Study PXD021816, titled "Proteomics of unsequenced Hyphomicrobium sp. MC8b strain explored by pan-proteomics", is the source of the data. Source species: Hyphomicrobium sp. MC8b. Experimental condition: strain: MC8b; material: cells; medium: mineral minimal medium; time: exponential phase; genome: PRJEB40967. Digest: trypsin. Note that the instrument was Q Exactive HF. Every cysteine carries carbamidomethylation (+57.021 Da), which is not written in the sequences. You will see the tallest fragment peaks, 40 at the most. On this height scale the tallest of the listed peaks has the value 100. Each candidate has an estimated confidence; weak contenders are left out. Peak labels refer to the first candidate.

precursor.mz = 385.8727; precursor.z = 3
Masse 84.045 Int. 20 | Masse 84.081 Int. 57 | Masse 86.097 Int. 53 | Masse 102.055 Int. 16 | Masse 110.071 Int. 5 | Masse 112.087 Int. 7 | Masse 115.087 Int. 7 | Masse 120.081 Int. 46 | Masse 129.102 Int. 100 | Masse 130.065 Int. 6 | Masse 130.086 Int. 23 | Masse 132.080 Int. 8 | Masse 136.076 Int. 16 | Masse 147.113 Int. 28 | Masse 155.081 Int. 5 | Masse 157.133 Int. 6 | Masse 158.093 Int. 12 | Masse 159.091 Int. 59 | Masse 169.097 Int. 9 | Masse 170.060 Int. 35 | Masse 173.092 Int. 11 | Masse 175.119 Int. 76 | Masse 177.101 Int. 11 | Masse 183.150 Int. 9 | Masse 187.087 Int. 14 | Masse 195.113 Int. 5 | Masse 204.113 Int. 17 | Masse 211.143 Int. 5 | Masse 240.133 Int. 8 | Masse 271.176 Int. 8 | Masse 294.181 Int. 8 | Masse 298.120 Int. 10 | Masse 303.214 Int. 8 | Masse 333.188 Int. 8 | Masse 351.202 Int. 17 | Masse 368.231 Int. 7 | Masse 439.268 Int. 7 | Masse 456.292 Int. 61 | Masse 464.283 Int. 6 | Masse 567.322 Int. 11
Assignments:
147.113: y1
294.181: y2
351.202: y3
464.283: y4
129.102: y1-H2O
130.086: y1-NH3
173.092: a2
84.045: immonium E-H2O
84.081: immonium K-NH3
86.097: immonium L/I
102.055: immonium E
120.081: immonium F
136.076: immonium Y
Best match: AEKYAELGFK
Reliability: 0.90
Other contenders: none found
Theoretical neutral mass: 1154.5972 Da
Precursor mass error: -0.8 ppm
Matched intensity: 48%
Bond coverage: 4 of 9
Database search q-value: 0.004
From protein: 3-oxoacyl-[acyl-carrier-protein] synthase 1 (SAMN04488557_3439, A0A1I7NTR8)
Position in protein: 36-45
Measured neutral mass: 1154.596 Da
Order taken from the database: A1-E6